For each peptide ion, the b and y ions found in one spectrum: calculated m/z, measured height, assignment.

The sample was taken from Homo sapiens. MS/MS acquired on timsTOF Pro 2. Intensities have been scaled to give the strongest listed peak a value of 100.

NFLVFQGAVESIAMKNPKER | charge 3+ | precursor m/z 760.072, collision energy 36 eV
m/z 262.119 I 100.0 <b2>
m/z 375.203 I 50.0 <b3>
m/z 432.257 I 32.9 <y3>
m/z 474.271 I 97.1 <b4>
m/z 529.309 I 57.1 <y4>
m/z 587.324 I 38.6 <y10(2+)>
m/z 621.340 I 82.9 <b5>
m/z 643.352 I 35.7 <y5>
m/z 651.845 I 35.7 <y11(2+)>
m/z 701.380 I 75.7 <y12(2+)>
m/z 736.898 I 15.7 <y13(2+)>
m/z 749.398 I 41.4 <b6>
m/z 765.409 I 75.7 <y14(2+)>
m/z 771.447 I 18.6 <y6>
m/z 829.438 I 44.3 <y15(2+)>
m/z 902.488 I 67.2 <y7>
m/z 902.972 I 80.0 <y16(2+)>
m/z 952.507 I 54.3 <y17(2+)>
m/z 973.525 I 51.4 <y8>
m/z 976.525 I 14.3 <b9>
m/z 1009.049 I 45.7 <y18(2+)>
m/z 1105.568 I 17.1 <b10>
m/z 1173.641 I 37.2 <y10>
m/z 1302.683 I 51.4 <y11>

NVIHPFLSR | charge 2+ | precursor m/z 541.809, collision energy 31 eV
m/z 375.235 I 63.1 <y3>
m/z 464.262 I 12.6 <b4>
m/z 619.356 I 100.0 <y5>
m/z 756.415 I 63.1 <y6>
m/z 869.499 I 29.5 <y7>

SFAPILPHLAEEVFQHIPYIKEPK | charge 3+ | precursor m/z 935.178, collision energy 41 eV
m/z 306.145 I 80.9 <b3>
m/z 501.303 I 44.1 <y4>
m/z 516.282 I 14.7 <b5>
m/z 562.827 I 75.0 <y9(2+)>
m/z 629.366 I 67.6 <b6>
m/z 874.503 I 36.8 <y7>
m/z 878.967 I 61.8 <y14(2+)>
m/z 965.515 I 14.7 <b17(2+)>
m/z 987.587 I 33.8 <y8>
m/z 1088.083 I 36.8 <y18(2+)>
m/z 1144.625 I 100.0 <y19(2+)>
m/z 1216.162 I 33.8 <b21(2+)>
m/z 1249.694 I 98.5 <y21(2+)>
m/z 1280.684 I 14.7 <b22(2+)>
m/z 1399.773 I 29.4 <y11>

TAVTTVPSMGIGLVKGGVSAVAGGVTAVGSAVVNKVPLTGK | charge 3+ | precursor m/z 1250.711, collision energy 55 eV
m/z 474.256 I 40.0 <b5>
m/z 515.319 I 63.1 <y5>
m/z 635.380 I 83.1 <y13(2+)>
m/z 670.377 I 18.5 <b7>
m/z 770.956 I 92.3 <y16(2+)>
m/z 914.006 I 100.0 <b20(2+)>
m/z 1058.555 I 16.9 <b11>
m/z 1540.906 I 84.6 <y16>
m/z 1589.405 I 46.1 <y35(2+)>
m/z 1618.408 I 36.9 <b36(2+)>

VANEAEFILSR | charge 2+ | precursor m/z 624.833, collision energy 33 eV
m/z 285.156 I 40.0 <b3>
m/z 375.235 I 66.2 <y3>
m/z 488.319 I 100.0 <y4>
m/z 635.388 I 47.7 <y5>
m/z 764.430 I 33.8 <y6>
m/z 987.515 I 43.1 <b9>